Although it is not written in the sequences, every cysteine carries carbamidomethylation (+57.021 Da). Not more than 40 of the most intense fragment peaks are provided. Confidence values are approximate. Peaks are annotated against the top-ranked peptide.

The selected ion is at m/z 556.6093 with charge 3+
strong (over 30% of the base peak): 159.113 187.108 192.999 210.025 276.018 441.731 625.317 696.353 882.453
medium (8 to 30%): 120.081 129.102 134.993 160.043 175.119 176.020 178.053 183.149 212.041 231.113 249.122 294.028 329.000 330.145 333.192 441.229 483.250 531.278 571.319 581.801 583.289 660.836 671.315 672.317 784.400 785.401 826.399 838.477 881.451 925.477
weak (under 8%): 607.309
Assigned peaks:
| m/z | ion |
|---|---|
| 625.317 | y11++ |
| 696.353 | y13++ |
| 660.836 | y12++ |
| 672.317 | y5-NH3 |
| 175.119 | y1 |
| 581.801 | y10++ |
| 120.081 | imm F |
| 249.122 | a2 |
| 330.145 | b3-H2O |
| 531.278 | y9++ |
Assignment: EFAASTTLSAGRWDR
Posterior probability: 90%
Modified residues: none
Formula: C72H110N22O24
Theoretical neutral mass: 1666.8063 Da
Source protein: Fe(3+)-pyochelin receptor (fptA, P42512)
Species: Pseudomonas aeruginosa
Precursor neutral mass: 1666.806 Da

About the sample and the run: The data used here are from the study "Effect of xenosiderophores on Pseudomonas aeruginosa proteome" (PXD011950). The sample was sourced from Pseudomonas aeruginosa PAO1. enzyme=trypsin. Instrument for these spectra: Q Exactive.